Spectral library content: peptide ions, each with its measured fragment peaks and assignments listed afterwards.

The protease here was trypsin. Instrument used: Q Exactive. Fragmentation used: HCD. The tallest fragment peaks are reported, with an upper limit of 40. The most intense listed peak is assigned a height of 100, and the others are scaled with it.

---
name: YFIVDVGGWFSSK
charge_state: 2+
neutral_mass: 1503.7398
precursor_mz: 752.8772
mz_array: [1194.607, 1081.528, 982.459, 867.437, 769.360, 768.367, 711.343, 672.722, 662.283, 654.315, 515.223, 468.244, 448.195, 424.222, 379.199, 378.166, 329.146, 328.188, 321.177, 311.139, 301.129, 283.144, 263.103, 261.160, 235.107, 234.145, 233.165, 216.134, 213.160, 201.123, 185.165, 173.129, 159.091, 147.112, 136.076, 130.086, 130.065, 129.102, 120.081, 110.072]
intensity_array: [7, 13, 17, 11, 3, 21, 6, 2, 2, 2, 4, 12, 3, 11, 3, 3, 3, 7, 12, 73, 6, 100, 3, 4, 3, 3, 9, 3, 5, 3, 9, 7, 12, 6, 60, 4, 2, 7, 40, 3]
ann: ["y11", "y10", "y9", "y8", null, "y7", "y6", null, null, null, null, "y4", "int GGWF", "b3", null, null, "int DVGG", "int IVD", "y3", "b2", "int GGW", "a2", null, "int FI", "int FS", "y2", "int FI-28", "y2-18", "int IV", null, "int IV-28", null, "imm(W)", "y1", "imm(Y)", "y1-17", null, "y1-18", "imm(F)", null]
Assignment confidence: 0.99

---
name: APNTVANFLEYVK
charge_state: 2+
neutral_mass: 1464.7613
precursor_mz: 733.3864
mz_array: [1297.648, 1183.642, 1082.581, 983.513, 912.478, 798.423, 651.373, 538.284, 465.243, 455.263, 437.245, 409.242, 394.207, 384.184, 366.175, 356.190, 333.152, 313.149, 295.138, 283.137, 246.180, 244.091, 216.096, 212.102, 198.086, 185.164, 184.107, 173.092, 171.075, 169.096, 168.113, 167.080, 159.091, 147.112, 145.096, 141.101, 136.075, 130.086, 129.102, 120.080]
intensity_array: [17, 21, 32, 100, 32, 18, 20, 28, 19, 20, 11, 44, 12, 24, 36, 15, 19, 43, 57, 14, 32, 33, 19, 77, 14, 16, 13, 16, 11, 47, 11, 13, 15, 73, 12, 86, 66, 41, 35, 29]
ann: [null, null, "y9", "y8", "y7", null, "y5", "y4", "b5-18", null, null, "y3", null, "b4", "b4-18", "a4", "int ANF", "int PNT", "int PNT-18", "b3", "y2", null, "int NT", "int PN", "int NT-18", null, "int PN-28", null, null, "b2", null, null, null, "y1", null, "a2", "imm(Y)", "y1-17", "y1-18", "imm(F)"]
Assignment confidence: 0.99